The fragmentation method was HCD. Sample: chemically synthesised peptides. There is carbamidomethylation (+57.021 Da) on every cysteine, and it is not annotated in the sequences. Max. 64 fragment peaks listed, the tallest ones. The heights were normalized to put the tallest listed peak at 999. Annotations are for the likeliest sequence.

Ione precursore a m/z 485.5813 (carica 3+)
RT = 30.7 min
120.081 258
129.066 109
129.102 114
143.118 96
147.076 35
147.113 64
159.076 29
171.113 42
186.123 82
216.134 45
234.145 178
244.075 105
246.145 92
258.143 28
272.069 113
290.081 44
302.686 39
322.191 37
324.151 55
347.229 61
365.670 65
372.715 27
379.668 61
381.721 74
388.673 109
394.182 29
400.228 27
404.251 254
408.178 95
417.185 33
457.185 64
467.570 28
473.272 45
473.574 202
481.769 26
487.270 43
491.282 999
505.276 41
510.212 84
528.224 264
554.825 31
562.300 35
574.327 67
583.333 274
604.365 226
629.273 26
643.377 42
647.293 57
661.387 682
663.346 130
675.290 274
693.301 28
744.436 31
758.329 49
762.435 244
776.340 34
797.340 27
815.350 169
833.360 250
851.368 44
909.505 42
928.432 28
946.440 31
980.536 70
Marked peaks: immonium F at 120.081, y1-H2O at 129.102, int GL-CO at 143.118, y1 at 147.113, int TG at 159.076, int GL at 171.113, int GK at 186.123, y2-H2O at 216.134, y2 at 234.145, y5(2+) at 246.145, int GLS at 258.143, b2-H2O at 272.069, b2 at 290.081, y6(2+) at 302.686, y7-H2O(2+) at 322.191, y3 at 347.229, y8-H2O(2+) at 372.715, y8(2+) at 381.721, b7-H2O(2+) at 388.673, y4 at 404.251, b8-H2O(2+) at 417.185, b4-H2O at 457.185, y5-H2O at 473.272, y10-H2O(2+) at 481.769, y5 at 491.282, b5-H2O at 528.224, y11(2+) at 554.825, y12-H2O(2+) at 574.327, y12(2+) at 583.333, y6 at 604.365, y7-H2O at 643.377, y7 at 661.387, y13(2+) at 663.346, b6-H2O at 675.290, b6 at 693.301, y8 at 762.435, b7-H2O at 776.340, b8-H2O at 833.360, b8 at 851.368, y9 at 909.505, b9-H2O at 946.440, y10 at 980.536
Candidates:
- ECGKAFTGLSGLSK | 99%
Calculated monoisotopic mass: 1453.7235 Da; Mass error: -1.0 ppm; Matched intensity: 80%; Neutral mass: 1453.722 Da; Residues the ladder does not order: none